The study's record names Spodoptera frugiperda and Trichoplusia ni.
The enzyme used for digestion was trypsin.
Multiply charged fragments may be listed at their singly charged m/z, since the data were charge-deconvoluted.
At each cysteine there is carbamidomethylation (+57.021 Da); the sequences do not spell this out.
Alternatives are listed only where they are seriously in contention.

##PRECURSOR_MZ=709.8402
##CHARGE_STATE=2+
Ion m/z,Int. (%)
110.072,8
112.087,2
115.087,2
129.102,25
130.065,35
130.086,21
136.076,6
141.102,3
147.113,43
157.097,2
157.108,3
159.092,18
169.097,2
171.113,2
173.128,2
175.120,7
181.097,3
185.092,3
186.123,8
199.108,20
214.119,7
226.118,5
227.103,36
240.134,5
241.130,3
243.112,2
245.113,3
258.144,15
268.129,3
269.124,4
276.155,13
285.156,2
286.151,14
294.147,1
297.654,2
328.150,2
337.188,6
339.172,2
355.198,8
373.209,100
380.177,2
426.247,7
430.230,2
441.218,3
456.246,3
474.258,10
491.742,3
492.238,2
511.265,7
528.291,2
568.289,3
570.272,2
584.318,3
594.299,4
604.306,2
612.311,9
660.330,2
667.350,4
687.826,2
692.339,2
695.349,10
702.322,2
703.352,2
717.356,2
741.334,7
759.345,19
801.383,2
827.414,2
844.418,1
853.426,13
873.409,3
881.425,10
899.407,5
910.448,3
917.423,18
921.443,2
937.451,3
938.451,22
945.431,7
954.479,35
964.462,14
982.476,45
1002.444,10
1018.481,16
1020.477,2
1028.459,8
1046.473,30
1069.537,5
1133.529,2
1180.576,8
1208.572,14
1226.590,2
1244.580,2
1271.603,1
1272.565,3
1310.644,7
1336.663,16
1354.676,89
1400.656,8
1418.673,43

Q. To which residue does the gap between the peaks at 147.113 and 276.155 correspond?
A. The spacing comes out at 129.042. That corresponds to glutamate (E), residue mass 129.043.

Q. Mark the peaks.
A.
147.113,y1
276.155,y2
373.209,y3
474.258,y4
660.330,y5
1133.529,y9
286.151,b2
511.265,b4
612.311,b5
759.345,b6
380.177,b6++
945.431,b7
1046.473,b8
1272.565,b10
129.102,y1-H2O
130.086,y1-NH3
258.144,y2-H2O
355.198,y3-H2O
456.246,y4-H2O
844.418,y7-CH4SO
1069.537,y9-CH4SO
269.124,b2-NH3
594.299,b5-H2O
297.654,b5-H2O++
695.349,b6-CH4SO
741.334,b6-H2O
881.425,b7-CH4SO
982.476,b8-CH4SO
1028.459,b8-H2O
1208.572,b10-CH4SO
584.318,a5
1018.481,a8
1244.580,a10
1418.673,p
328.150,TPE internal
112.087,Imm-R-NH3
159.092,Imm-W

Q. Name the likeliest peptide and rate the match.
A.
1. REPQTM(+15.99)WTPEK, 99%

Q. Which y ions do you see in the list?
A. y1, y2, y3, y4, y5 and y9.